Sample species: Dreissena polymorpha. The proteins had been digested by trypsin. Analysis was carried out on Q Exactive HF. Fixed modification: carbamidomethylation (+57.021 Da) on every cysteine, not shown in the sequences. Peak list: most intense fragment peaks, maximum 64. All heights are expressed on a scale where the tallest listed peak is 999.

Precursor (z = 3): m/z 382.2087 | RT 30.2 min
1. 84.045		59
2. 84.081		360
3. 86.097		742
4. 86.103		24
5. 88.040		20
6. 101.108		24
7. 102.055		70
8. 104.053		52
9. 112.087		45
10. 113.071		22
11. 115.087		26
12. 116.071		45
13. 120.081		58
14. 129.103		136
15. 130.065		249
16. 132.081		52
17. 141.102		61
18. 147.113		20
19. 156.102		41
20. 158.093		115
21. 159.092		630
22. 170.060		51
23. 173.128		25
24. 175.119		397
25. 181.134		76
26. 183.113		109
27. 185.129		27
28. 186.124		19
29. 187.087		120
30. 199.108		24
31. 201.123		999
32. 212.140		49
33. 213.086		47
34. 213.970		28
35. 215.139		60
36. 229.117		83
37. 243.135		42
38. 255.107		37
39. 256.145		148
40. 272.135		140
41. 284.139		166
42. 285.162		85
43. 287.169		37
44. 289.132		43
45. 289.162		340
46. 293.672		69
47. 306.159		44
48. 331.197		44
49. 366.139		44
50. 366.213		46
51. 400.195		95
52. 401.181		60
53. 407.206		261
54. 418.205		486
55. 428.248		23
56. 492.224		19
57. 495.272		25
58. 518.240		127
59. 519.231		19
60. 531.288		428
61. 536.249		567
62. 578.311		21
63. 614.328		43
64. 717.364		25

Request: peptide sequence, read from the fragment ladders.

The precursor appears at m/z 382.2087 with charge 3+; its neutral mass is 1143.604 Da.

From a start of water plus a proton (19.018), the y ions read from the C-terminal end:
y1 175.119: +156.101 = R
y2 289.162: +114.043 = N
y3 418.205: +129.043 = E
y4 531.288: +113.083 = L/I
y5 717.364: +186.076 = W
Between the last y ion and the whole peptide (MH+): 427.25 = a gap, left open

b series, read from the N-terminus, starting from a proton (1.007):
b ion 331.197: +330.190 = a gap, left open
b ion 428.248: +97.051 = P
b ion 614.328: +186.080 = W

From these steps alone: [330.190 Da]PWLENR. Leu and Ile weigh the same, so both are written L.

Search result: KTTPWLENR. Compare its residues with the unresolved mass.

330.190: KTT, 330.190 by calculation
Its calculated mass is 1143.604 Da, and the precursor gives 1143.604.

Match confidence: firm
Labelled peaks: 84.05 is immonium E-H2O, 84.08 is immonium K-NH3, 86.10 is immonium L/I, 101.11 is a1+, 102.06 is immonium E, 112.09 is immonium R-NH3, 158.09 is y1-NH3+, 159.09 is immonium W, 175.12 is y1+, 199.11 is int TP, 212.14 is b2-H2O+, 215.14 is int LE-CO, 243.14 is int LE, 256.15 is int PW-CO, 272.14 is y2-NH3+, 284.14 is int PW, 289.16 is y2+, 331.20 is b3+, 400.20 is y3-H2O+, 401.18 is y3-NH3+, 418.21 is y3+, 428.25 is b4+, 531.29 is y4+, 614.33 is b5+, 717.36 is y5+